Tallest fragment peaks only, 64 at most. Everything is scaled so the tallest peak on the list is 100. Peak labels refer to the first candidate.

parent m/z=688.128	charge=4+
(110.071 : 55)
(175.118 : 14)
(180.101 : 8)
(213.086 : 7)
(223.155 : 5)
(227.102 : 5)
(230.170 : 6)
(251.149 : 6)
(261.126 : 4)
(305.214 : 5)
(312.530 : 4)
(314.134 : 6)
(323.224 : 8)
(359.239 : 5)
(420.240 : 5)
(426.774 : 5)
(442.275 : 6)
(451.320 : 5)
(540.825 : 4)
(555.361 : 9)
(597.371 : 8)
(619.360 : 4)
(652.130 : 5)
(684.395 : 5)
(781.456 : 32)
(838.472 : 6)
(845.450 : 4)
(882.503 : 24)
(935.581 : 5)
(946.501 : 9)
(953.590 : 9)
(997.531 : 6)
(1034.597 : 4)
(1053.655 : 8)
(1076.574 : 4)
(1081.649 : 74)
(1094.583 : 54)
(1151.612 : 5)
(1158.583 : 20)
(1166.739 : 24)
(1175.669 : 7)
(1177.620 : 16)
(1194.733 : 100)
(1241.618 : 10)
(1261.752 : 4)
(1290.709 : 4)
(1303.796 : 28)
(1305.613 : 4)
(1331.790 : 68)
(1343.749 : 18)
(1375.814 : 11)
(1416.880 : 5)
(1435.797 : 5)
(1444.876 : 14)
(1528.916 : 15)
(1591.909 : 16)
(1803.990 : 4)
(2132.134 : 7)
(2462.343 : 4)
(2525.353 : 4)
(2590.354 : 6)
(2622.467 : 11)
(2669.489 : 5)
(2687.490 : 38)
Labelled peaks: y1 +R 175.118; y3 +LA 359.239; y5 +IM(ox) 619.360; y7 +PE 845.450; y8 +T 946.501; y10 +PD 1158.583; y11 +M(ox) 1305.613; b1 +(tmtpro)-D 420.240; b2++ +K(tmtpro) 426.774; b3 +T 953.590; b4 +Q 1081.649; b5 +I 1194.733; b6 +H 1331.790; b7 +I 1444.876; b8 +M(ox) 1591.909; b10 +PD 1803.990; y4-CH4SO 442.275; y5-CH4SO 555.361; y7-CH4SO 781.456; y8-CH4SO 882.503; y9-CH4SO 997.531; y10-CH4SO 1094.583; y11-CH4SO 1241.618; b3-H2O 935.581; a4 1053.655; a5 1166.739; a6 1303.796; a7 1416.880; int PD 213.086; int IH-CO 223.155; int PE 227.102; int IH 251.149; int IM(ox) 261.126; int PDT 314.134; imm. H 110.071; whole tag 305.214
Sequence: (tmtpro)-DK(tmtpro)TQIHIM(ox)PDTPEIM(ox)LAR
Assignment confidence: confident, 99%
Elemental formula: C107[13C]14H203N27[15N]4O36S2
Calculated mass: 2748.4800 Da
Matched intensity: 74%
Backbone bonds with an ion: 13 of 17
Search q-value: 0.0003
Observed mass: 2748.483 Da

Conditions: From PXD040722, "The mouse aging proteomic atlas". Material from Mus musculus was analysed. Sample conditions: strain: C57BL/6J; genotype: wild type; mixed in run: ages 6, 15, 24 and 30 months. The sample was digested using trypsin. Spectra from Orbitrap Fusion Lumos.